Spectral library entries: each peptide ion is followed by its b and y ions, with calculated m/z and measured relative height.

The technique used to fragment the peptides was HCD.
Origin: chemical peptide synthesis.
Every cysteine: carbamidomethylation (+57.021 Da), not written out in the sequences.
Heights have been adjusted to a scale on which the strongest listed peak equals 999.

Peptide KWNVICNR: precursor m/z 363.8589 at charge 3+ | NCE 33
158.094:110 [b2++]
175.119:500 [y1+]
225.100:10 [y3++]
289.162:90 [y2+]
315.182:60 [b2+]
401.207:20 [b6++]
429.224:130 [b3+]
449.193:999 [y3+]
528.293:150 [b4+]
562.277:100 [y4+]

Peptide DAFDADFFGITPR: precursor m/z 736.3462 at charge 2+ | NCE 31
175.119:130 [y1+]
187.071:539 [b2+]
272.172:529 [y2+]
334.140:430 [b3+]
373.219:999 [y3+]
419.235:20 [y7++]
449.167:549 [b4+]
486.303:140 [y4+]
520.204:160 [b5+]
543.325:959 [y5+]
635.231:140 [b6+]
690.393:899 [y6+]
782.299:80 [b7+]
837.462:759 [y7+]
929.368:20 [b8+]
952.489:939 [y8+]
986.389:30 [b9+]
1023.526:699 [y9+]
1138.553:929 [y10+]
1285.621:150 [y11+]

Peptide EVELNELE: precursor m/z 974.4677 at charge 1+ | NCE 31
148.060:80 [y1+]
229.118:360 [b2+]
261.145:220 [y2+]
358.161:999 [b3+]
471.245:170 [b4+]
585.288:250 [b5+]
714.330:470 [b6+]

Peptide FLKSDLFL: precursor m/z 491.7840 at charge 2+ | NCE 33
132.102:989 [y1+]
261.160:170 [b2+]
279.170:450 [y2+]
296.160:30 [b5++]
352.703:30 [b6++]
389.255:60 [b3+]
426.237:110 [b7++]
476.287:50 [b4+]
591.314:679 [b5+]
704.398:999 [b6+]
722.408:230 [y6+]
835.492:60 [y7+]
851.466:200 [b7+]

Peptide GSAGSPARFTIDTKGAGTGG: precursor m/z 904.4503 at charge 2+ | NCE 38
133.061:70 [y2+]
145.061:90 [b2+]
216.098:100 [b3+]
234.108:80 [y3+]
273.119:210 [b4+]
360.151:60 [b5+]
419.188:70 [y6+]
547.283:100 [y7+]
648.331:60 [y8+]
684.342:100 [b8+]
723.870:250 [b15++]
759.389:40 [b16++]
831.411:30 [b9+]
932.458:80 [b10+]
1045.542:140 [b11+]
1160.569:999 [b12+]
1261.617:180 [b13+]
1389.712:100 [b14+]

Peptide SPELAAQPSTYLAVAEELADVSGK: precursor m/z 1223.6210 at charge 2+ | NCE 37
147.113:40 [y1+]
185.092:340 [b2+]
204.134:80 [y2+]
291.166:270 [y3+]
314.135:999 [b3+]
390.235:180 [y4+]
427.219:410 [b4+]
498.256:509 [b5+]
505.262:170 [y5+]
569.293:300 [b6+]
576.299:180 [y6+]
689.383:140 [y7+]
697.352:90 [b7+]
818.425:100 [y8+]
947.468:80 [y9+]
982.484:10 [b10+]
1018.505:180 [y10+]
1117.573:60 [y11+]
1131.579:10 [y22++]
1188.611:80 [y12+]
1301.695:40 [y13+]
1464.758:10 [y14+]
1565.806:10 [y15+]
1652.838:10 [y16+]
1749.891:70 [y17+]

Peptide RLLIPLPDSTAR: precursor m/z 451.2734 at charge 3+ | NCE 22
248.684:30 [b4++]
297.210:500 [b5++]
323.661:999 [y6++]
347.204:10 [y3+]
353.752:10 [b6++]
383.277:50 [b3+]
428.730:40 [y8++]
434.236:110 [y4+]
496.361:849 [b4+]
549.263:110 [y5+]
646.315:799 [y6+]
706.497:330 [b6+]
759.400:10 [y7+]
856.452:10 [y8+]

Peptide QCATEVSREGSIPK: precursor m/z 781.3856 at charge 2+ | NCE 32
147.113:120 [y1+]
244.166:999 [y2+]
289.096:100 [b2+]
603.264:90 [b11++]
708.333:100 [b13++]
717.356:130 [y13++]
873.479:120 [y8+]
972.547:110 [y9+]
1101.590:110 [y10+]
1202.638:80 [y11+]
1205.521:80 [b11+]
1273.675:330 [y12+]
1318.606:360 [b12+]

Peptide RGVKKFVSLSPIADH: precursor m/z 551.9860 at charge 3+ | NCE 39
156.077:999 [y1+]
214.130:20 [b2+]
271.104:509 [y2+]
276.642:90 [y5++]
285.198:240 [b5++]
313.198:110 [b3+]
342.141:609 [y3+]
358.732:270 [b6++]
408.266:170 [b7++]
441.293:280 [b4+]
451.782:130 [b8++]
455.225:120 [y4+]
508.324:40 [b9++]
551.840:110 [b10++]
552.278:519 [y5+]
569.388:240 [b5+]
600.367:40 [b11++]
639.310:150 [y6+]
716.457:80 [b6+]
752.394:30 [y7+]
815.525:60 [b7+]
839.426:70 [y8+]
902.557:110 [b8+]
938.494:20 [y9+]
1015.641:20 [b9+]
1102.673:20 [b10+]

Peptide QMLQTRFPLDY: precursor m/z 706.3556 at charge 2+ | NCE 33
182.081:893 [y1+]
260.106:361 [b2+]
297.108:468 [y2+]
373.190:213 [b3+]
507.245:255 [y4+]
615.819:149 [b10++]
810.414:213 [y6+]
905.466:106 [b7+]
911.462:701 [y7+]
1039.521:723 [y8+]
1115.603:149 [b9+]
1152.605:999 [y9+]
1230.630:149 [b10+]

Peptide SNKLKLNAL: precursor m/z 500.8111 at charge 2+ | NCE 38
132.102:999 [y1+]
202.082:569 [b2+]
203.139:639 [y2+]
317.182:120 [y3+]
330.177:270 [b3+]
342.724:50 [b6++]
399.745:80 [b7++]
400.274:110 [y7++]
430.266:110 [y4+]
435.264:70 [b8++]
443.261:779 [b4+]
457.295:70 [y8++]
558.361:719 [y5+]
571.356:130 [b5+]
671.445:569 [y6+]
684.440:270 [b6+]
798.483:100 [b7+]
799.540:420 [y7+]
869.520:80 [b8+]

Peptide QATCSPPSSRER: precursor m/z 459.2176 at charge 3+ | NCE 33
175.119:120 [y1+]
200.103:60 [b2+]
301.151:40 [b3+]
317.667:20 [y5++]
366.193:220 [y6++]
414.720:969 [y7++]
458.236:999 [y8++]
538.251:609 [y9++]
588.775:859 [y10++]
601.267:20 [b11++]
624.294:190 [y11++]
634.327:30 [y5+]
731.379:120 [y6+]
828.432:50 [y7+]
915.464:20 [y8+]